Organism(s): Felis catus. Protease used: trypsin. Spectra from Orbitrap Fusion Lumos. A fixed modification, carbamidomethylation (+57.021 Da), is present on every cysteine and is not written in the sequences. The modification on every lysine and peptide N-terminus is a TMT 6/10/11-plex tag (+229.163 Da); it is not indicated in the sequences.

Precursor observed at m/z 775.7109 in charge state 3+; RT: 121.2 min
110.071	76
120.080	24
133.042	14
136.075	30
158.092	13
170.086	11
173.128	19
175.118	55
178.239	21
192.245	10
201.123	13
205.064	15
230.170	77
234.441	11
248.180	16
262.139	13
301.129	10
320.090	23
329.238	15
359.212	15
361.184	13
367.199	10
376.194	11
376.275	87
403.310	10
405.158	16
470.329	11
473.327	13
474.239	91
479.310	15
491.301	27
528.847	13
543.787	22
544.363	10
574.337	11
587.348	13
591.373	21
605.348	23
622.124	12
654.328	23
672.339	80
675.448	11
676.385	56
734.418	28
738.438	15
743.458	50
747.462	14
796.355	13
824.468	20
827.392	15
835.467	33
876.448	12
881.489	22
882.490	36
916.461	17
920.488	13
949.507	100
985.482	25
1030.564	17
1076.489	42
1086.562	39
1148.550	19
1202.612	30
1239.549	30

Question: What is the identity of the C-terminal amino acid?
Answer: Arginine (R).

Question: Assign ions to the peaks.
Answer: y1 = 175.12, y3 = 361.18, y5 = 587.35, y6 = 734.42, y7 = 835.47, y8 = 949.51, y9 = 1086.56, y9++ = 543.79, y13++ = 827.39, b1 = 359.21, b2 = 474.24, b4 = 672.34, b6 = 916.46, b7 = 1076.49, b8 = 1239.55, b11++ = 796.36, y1-NH3 = 158.09, b4-H2O = 654.33, int YH = 301.13, int PFC = 405.16, imm H = 110.07, imm F = 120.08, imm C(cam) = 133.04, imm Y = 136.08, intact tag = 230.17

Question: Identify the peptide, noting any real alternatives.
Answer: EDPTPFCYHNTFLLADR 0.99